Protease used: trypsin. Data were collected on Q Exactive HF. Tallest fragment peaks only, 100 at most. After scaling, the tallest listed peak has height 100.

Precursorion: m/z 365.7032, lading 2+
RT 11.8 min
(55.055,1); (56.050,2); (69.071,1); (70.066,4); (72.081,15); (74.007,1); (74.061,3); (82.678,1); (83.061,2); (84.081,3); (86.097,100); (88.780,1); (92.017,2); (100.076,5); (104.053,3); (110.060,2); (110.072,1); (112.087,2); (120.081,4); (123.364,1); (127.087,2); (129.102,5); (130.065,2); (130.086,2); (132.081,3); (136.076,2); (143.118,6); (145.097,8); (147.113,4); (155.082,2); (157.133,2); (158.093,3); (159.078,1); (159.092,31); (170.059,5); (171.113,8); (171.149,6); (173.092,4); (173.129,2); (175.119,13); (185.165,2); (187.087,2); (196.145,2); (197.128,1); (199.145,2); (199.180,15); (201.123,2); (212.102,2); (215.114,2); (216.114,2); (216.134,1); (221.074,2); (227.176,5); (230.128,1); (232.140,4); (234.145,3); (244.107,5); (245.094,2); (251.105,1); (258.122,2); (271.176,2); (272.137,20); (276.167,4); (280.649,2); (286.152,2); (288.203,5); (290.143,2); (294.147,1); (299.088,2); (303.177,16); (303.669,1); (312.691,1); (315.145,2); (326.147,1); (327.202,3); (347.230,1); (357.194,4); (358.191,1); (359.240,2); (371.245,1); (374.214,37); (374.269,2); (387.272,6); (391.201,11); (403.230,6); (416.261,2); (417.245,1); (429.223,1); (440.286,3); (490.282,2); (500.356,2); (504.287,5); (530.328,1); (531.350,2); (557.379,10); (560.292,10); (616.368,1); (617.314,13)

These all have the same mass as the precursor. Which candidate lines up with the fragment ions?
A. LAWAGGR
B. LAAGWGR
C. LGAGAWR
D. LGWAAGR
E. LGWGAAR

D.

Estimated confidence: confident
Explained peaks: 86.097 -> Imm-L/I, 112.087 -> Imm-R-NH3, 143.118 -> a2, 158.093 -> y1-NH3, 159.092 -> Imm-W, 171.113 -> b2, 175.119 -> y1, 215.114 -> y2-NH3, 216.114 -> internal GW-CO, 230.128 -> internal WA-CO, 232.140 -> y2, 244.107 -> internal GW, 258.122 -> internal WA, 272.137 -> y5-NH3^2, 280.649 -> y5^2, 286.152 -> y3-NH3, 303.177 -> y3, 315.145 -> internal GWA, 357.194 -> b3, 374.214 -> y4, 560.292 -> y5, 617.314 -> y6